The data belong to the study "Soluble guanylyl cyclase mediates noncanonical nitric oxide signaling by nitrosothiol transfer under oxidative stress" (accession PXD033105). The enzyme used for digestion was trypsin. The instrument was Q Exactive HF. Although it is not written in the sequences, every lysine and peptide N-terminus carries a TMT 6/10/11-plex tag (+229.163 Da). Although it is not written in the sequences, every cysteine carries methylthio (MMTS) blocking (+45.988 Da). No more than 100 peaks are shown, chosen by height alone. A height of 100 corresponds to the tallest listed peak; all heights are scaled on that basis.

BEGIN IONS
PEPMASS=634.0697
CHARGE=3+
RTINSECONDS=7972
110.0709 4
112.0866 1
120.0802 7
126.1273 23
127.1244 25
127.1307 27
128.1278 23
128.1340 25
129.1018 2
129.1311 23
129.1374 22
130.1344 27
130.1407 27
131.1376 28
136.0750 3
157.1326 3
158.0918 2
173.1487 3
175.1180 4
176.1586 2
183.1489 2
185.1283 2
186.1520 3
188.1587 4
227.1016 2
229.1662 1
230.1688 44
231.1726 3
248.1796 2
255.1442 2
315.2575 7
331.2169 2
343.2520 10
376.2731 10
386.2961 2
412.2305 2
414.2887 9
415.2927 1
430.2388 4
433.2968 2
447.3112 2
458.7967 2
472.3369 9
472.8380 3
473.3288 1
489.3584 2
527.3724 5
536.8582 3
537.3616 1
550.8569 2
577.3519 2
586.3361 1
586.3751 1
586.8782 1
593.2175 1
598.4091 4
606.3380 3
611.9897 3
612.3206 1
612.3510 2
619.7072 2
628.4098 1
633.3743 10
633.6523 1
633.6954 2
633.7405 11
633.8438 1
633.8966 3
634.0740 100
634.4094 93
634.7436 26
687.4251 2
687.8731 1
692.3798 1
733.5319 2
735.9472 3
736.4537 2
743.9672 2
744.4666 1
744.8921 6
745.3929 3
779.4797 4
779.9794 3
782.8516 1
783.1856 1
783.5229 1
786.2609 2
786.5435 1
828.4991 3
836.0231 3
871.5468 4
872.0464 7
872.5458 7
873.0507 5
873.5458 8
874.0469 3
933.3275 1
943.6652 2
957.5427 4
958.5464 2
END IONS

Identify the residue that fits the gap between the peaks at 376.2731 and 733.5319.
The spacing of 357.2588 matches lysine (K) with a TMT 6/10/11-plex tag, whose residue mass is 357.2579.

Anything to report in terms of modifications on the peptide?
Modifications to report: none.

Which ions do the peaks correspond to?
y1 at 376.2731; y2 at 733.5319; y4 at 943.6652; y4^2 at 472.3369; y5^2 at 536.8582; y8^2 at 687.4251; y9^2 at 743.9672; y10^2 at 779.4797; b1 at 343.2520; b2 at 414.2887; b3 at 527.3724; b4 at 598.4091; b6 at 828.4991; b7 at 957.5427; a1 at 315.2575; a2 at 386.2961; precursor^3 at 634.0740; cleaved tag at 230.1688; reporter at 126.1273; reporter at 127.1244; reporter at 127.1307; reporter at 128.1278; reporter at 128.1340; reporter at 129.1311; reporter at 129.1374; reporter at 130.1344; reporter at 130.1407; reporter at 131.1376; cleaved tag M+1 at 231.1726; b2 M+1 at 415.2927; y4^2 M+1 at 472.8380; y5^2 M+1 at 537.3616; precursor^3 M+1 at 634.4094; precursor^3 M+2 at 634.7436; y9^2 M+1 at 744.4666; y10^2 M+1 at 779.9794; b7 M+1 at 958.5464

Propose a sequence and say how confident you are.
LALATEEPIKK
ID confidence: confident

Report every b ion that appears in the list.
b1, b2, b3, b4, b6 and b7.

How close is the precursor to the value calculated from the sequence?
The computed m/z is 634.0744; the error is therefore -7.4 ppm.

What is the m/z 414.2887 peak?
The peak at m/z 414.2887 belongs to b2, i.e. the first 2 residues (LA), charge 1+.